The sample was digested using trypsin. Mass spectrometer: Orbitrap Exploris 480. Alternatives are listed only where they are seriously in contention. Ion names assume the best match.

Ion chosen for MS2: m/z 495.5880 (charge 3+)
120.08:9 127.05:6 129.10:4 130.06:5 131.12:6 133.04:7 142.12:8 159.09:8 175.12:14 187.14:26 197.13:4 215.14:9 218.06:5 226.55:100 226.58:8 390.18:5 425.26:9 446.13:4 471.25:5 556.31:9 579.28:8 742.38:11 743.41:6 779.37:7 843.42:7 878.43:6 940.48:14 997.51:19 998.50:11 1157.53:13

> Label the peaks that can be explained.
  175.12 y(1) +R
  425.26 y(3) +HL
  556.31 y(4) +M
  742.38 y(5) +W
  843.42 y(6) +T
  940.48 y(7) +P
  997.51 y(8) +G
  1157.53 y(9) +C[+57.0215]
  579.28 y(9)^2
  215.14 b(2) +IT
  197.13 b(2)-H2O
  187.14 a(2)
  218.06 int. C[+57.0215]G
  133.04 immonium C(cam)
  159.09 immonium W

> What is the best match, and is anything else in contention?
ITIC[+57.0215]GPTWMHLR (0.99)

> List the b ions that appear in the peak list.
b2.

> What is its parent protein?
UROD/MetE-like protein (DAEQUDRAFT_722432, A0A165T230, Daedalea quercina), residues 150 to 161; the same sequence is also encoded elsewhere (other genes: 1).